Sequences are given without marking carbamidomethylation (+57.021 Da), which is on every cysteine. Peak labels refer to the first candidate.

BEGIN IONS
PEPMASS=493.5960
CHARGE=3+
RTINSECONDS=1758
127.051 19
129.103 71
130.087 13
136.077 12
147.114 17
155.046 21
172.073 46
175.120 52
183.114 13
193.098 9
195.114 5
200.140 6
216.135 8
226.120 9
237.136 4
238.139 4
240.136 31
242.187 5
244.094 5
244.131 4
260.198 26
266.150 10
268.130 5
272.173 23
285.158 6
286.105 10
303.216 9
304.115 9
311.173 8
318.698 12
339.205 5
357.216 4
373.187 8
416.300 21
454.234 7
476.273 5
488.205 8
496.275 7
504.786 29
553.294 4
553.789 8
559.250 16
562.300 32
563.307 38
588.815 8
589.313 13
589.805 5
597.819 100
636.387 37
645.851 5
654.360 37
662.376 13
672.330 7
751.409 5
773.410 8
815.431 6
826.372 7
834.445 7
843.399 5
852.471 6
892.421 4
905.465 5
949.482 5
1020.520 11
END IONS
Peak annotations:
y1	175.120
y2	303.216
y3	416.300
y5	636.387
y5 2+	318.698
y6	751.409
y7	852.471
y8 2+	504.786
y9 2+	562.300
y10 2+	597.819
y11 2+	654.360
b2	172.073
b3	285.158
b8	843.399
y3-NH3 2+	200.140
y7-H2O	834.445
y8-NH3 2+	496.275
y9-H2O 2+	553.294
y9-NH3 2+	553.789
y10-H2O 2+	588.815
y11-NH3 2+	645.851
b2-NH3	155.046
b3-NH3	268.130
b8-NH3	826.372
internal-LK	242.187
internal-DRT	373.187
imm(Y)	136.077
Interpretation: GNIADRTDGYLKR [very strong]
Chemical formula: C62H103N21O21
Calculated mass: 1477.7637 Da
Mass error: +1.6 ppm
Share of listed intensity explained: 52%
Cleavages seen: 10 of 12
Organism: Homo sapiens
Measured neutral mass: 1477.766 Da

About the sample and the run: Sample from Homo sapiens. Digestion enzyme: trypsin. MS2 fragmentation method: HCD.